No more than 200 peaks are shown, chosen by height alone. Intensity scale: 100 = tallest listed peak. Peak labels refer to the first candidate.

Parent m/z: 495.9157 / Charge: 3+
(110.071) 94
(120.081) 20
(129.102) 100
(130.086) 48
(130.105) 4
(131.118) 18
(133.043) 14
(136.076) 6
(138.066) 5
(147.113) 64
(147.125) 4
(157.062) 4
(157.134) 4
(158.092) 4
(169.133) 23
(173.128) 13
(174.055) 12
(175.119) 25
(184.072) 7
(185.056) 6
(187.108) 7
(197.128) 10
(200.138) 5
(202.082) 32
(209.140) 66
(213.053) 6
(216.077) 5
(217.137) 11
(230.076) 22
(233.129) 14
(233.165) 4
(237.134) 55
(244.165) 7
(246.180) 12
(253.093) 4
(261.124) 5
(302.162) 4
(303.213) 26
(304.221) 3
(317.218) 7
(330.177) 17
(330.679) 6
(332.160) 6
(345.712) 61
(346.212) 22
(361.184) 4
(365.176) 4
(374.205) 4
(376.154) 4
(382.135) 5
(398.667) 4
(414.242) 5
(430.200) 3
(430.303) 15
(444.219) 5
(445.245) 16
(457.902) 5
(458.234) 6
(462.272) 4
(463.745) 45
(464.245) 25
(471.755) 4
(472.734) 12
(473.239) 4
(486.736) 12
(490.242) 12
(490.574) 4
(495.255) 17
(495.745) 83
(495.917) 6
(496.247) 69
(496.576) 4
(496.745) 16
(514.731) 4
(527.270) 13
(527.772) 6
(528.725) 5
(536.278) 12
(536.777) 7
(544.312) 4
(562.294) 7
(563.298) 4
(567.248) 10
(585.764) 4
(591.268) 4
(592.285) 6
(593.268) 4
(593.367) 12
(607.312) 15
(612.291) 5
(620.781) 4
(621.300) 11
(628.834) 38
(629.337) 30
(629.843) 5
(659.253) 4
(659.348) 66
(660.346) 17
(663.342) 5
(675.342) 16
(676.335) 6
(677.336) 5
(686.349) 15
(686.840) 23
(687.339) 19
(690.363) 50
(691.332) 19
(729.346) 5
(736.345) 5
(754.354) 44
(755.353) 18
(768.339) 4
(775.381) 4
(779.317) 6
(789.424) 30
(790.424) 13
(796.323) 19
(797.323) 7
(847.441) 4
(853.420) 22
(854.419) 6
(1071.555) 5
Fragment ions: 147.113 [y1+ +K], 246.180 [y2+ +V], 317.218 [y3+ +A], 430.303 [y4+ +L], 593.367 [y5+ +Y], 345.712 [y6++ +P], 414.242 [y7++ +H], 471.755 [y8++ +D], 1071.555 [y9+ +E], 536.278 [y9++], 628.834 [y11++ +GK], 686.349 [y12++ +D], 457.902 [y12+++], 230.076 [b2+ +ND], 796.323 [b7+], 398.667 [b7++], 528.725 [b9++ +PY], 620.781 [b11++ +LA], 129.102 [y1-H2O+], 130.086 [y1-NH3+], 527.270 [y9-H2O++], 213.053 [b2-NH3+], 202.082 [a2+], 490.242 [precursor-NH3+++], 495.917 [precursor+++], 374.205 [internal-PYL], 382.135 [internal-EDH], 445.245 [internal-PYLA], 544.312 [internal-PYLAV], 110.071 [Imm-H], 136.076 [Imm-Y], 130.105 [y1-H2O+ 13C], 346.212 [y6++ 13C], 458.234 [y12+++ 13C], 490.574 [precursor-NH3+++ 13C], 527.772 [y9-H2O++ 13C], 536.777 [y9++ 13C], 629.337 [y11++ 13C], 629.843 [y11++ 13C2], 797.323 [b7+ 13C]
Proposed sequence: NDGKEDHPYLAVK, probability 99%
PTMs: none
Calculated mass: 1484.7260 Da
Precursor error: -0.5 ppm
Explained intensity: 38%
Protein match: Uncharacterized protein (107980893, A0A7M7IQM1)
Observed mass: 1484.725 Da

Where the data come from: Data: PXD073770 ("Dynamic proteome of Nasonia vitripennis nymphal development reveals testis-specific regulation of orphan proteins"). The biological source of the sample is Nasonia vitripennis. Protein cleavage by trypsin. Source instrument: Q Exactive HF.